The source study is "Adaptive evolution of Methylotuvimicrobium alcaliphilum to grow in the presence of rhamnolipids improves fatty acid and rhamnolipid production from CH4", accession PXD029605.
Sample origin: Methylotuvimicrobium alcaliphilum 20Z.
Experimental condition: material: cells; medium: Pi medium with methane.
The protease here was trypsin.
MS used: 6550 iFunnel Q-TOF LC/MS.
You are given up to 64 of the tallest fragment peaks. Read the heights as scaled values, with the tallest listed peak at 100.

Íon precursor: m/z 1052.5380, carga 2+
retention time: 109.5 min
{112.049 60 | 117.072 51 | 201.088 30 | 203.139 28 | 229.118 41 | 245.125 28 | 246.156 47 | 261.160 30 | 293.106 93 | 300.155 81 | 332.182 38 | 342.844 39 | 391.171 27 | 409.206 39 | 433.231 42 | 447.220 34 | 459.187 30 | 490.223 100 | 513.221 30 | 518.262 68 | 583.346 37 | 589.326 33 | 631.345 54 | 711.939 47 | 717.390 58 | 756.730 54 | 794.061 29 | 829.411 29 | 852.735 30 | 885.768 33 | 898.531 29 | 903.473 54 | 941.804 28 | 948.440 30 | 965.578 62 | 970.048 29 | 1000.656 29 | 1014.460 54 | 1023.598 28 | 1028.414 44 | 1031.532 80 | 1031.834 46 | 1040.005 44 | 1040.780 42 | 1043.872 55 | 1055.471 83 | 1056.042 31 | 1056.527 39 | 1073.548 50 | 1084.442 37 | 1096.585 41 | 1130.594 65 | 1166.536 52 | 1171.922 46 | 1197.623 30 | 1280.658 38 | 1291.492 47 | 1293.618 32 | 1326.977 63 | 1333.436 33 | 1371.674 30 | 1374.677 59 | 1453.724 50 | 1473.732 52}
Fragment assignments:
- 229.12: b2
- 246.16: y2
- 300.16: b3
- 447.22: b4
- 490.22: y4
- 518.26: b5
- 631.35: b6
- 1031.53: y9
- 1073.55: b10
- 1130.59: y10
- 1374.68: y12
- 1473.73: y13
ID: DLAFAIVDEVDSILIDEAR
Conf.: very high
Modifications: none; Chemical formula: C93H150N22O33; Mass error: -5.8 ppm; Share of listed intensity explained: 26%; Backbone bonds with an ion: 10 of 18; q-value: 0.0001; Protein's organism: Methylotuvimicrobium alcaliphilum